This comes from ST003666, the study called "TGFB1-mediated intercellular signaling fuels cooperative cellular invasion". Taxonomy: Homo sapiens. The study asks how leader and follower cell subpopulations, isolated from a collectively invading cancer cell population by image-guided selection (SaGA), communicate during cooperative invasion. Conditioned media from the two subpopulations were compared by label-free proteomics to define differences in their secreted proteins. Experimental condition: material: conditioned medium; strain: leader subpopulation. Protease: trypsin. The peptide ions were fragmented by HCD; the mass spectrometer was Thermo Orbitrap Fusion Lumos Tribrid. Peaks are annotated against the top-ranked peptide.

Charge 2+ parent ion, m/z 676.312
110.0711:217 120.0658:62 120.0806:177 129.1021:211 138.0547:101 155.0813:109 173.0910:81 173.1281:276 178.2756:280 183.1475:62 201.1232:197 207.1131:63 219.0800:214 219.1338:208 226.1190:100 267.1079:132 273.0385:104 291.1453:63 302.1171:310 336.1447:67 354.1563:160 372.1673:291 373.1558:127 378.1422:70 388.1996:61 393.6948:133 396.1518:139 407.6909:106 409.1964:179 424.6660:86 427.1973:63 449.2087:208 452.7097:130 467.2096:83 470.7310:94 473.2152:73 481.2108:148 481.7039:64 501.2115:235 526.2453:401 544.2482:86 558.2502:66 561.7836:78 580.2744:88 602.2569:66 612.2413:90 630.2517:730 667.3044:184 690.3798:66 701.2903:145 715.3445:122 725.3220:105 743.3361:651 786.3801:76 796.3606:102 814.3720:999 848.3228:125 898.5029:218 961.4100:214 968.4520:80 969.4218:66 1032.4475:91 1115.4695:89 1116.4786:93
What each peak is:
- y1, 120.0658
- y2, 219.1338
- b3, 372.1673
- b4, 501.2115
- b5, 630.2517
- b6, 743.3361
- b7, 814.3720
- b7^2, 407.6909
- b8, 961.4100
- b8^2, 481.2108
- b9, 1032.4475
- y2-18, 201.1232
- b3-18, 354.1563
- b5-18, 612.2413
- b6-18, 725.3220
- b7-18, 796.3606
- b9-64, 968.4520
- b10-18^2, 558.2502
- a2, 207.1131
- a4, 473.2152
- a5, 602.2569
- a6, 715.3445
- a7, 786.3801
- p-18^2, 667.3044
- internal-AT-18, 155.0813
- internal-AT, 173.0910
- internal-AM[+15.9949], 219.0800
- internal-HE, 267.1079
- internal-HEE-18, 378.1422
- internal-HEE, 396.1518
- immonium H, 110.0711
- immonium F, 120.0806
Top candidate: FSHEEIAM[+15.9949]ATVT
Reliability: 99%
Alternative assignments: -
Mods: oxidation on M8; Molecular formula: C58H90N14O21S; Monoisotopic mass: 1350.6126 Da; Bonds covered: 9 of 11; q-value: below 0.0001; Species: Homo sapiens; Peptide ends: one end was not made by the enzyme; Order not shown by the fragments: F1-H3